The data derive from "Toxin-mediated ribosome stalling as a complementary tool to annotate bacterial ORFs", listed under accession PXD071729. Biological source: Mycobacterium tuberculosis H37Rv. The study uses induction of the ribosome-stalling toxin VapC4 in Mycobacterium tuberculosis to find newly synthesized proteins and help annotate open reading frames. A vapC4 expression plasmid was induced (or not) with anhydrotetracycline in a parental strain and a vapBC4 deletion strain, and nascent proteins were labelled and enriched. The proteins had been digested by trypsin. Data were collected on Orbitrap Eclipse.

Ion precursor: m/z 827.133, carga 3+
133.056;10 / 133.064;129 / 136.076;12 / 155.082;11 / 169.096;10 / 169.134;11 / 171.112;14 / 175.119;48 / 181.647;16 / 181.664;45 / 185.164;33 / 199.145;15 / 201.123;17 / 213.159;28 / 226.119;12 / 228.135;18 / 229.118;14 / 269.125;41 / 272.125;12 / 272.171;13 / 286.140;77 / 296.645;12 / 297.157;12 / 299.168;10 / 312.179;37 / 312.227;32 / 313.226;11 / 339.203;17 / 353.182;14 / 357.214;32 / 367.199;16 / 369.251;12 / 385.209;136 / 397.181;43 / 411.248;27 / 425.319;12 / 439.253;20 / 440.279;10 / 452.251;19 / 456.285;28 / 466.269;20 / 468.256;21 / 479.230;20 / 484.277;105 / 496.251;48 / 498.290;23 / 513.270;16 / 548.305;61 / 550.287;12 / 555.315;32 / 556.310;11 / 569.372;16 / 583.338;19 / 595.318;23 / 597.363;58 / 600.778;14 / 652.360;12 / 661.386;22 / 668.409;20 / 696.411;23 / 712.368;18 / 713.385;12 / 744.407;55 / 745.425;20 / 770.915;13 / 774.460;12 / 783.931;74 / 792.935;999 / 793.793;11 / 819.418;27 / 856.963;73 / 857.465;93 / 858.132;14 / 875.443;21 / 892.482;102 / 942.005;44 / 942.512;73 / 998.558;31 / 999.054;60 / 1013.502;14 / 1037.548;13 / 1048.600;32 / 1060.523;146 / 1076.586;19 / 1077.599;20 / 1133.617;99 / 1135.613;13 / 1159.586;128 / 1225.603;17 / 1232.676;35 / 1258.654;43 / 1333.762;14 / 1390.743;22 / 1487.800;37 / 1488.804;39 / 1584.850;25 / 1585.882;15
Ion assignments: 792.935 y(15)^2+; 385.209 b(4); 484.277 b(5); 892.482 y(18)^2+; 1133.617 y(10); 857.465 y(17)^2+ isotope; 286.140 b(3); 783.931 y(15)-H2O^2+; 856.963 y(17)^2+; 942.512 y(19)^2+ isotope; 548.305 y(4); 999.054 y(20)^2+ isotope; 597.363 b(6); 744.407 y(14)^2+; 175.119 y(1); 942.005 y(19)^2+; 1488.804 y(14) isotope; 1487.800 y(14); 312.179 y(2); 1232.676 y(11); 185.164 internal LV-CO; 312.227 internal LVV; 357.214 a(4); 998.558 y(20)^2+; 456.285 a(5); 213.159 internal LV; 411.248 y(3); 1584.850 y(15); 661.386 y(5); 1390.743 y(13); 1077.599 y(9) isotope; 466.269 b(5)-H2O; 452.251 internal PPGTV; 1076.586 y(9); 228.135 internal NL; 201.123 internal TV; 367.199 b(4)-H2O; 199.145 internal VV; 353.182 internal PPGT; 171.112 internal VA; 229.118 internal DL; 226.119 internal GAP; 297.157 internal AGAP; 774.460 y(6); 155.082 internal PG; 169.096 internal AP
Ranked matches: {"GDLVVIVAGAPPGTVGSTNLIHVHR": "near certain"}
Modifications: none
Molecular formula: C110H183N33O32
Theoretical neutral mass: 2478.3707 Da
Intensity explained: 68%
Cleavages seen: 18 of 24
Protein: Pyruvate kinase (pyk, P9WKE5)
Measured neutral mass: 2478.377 Da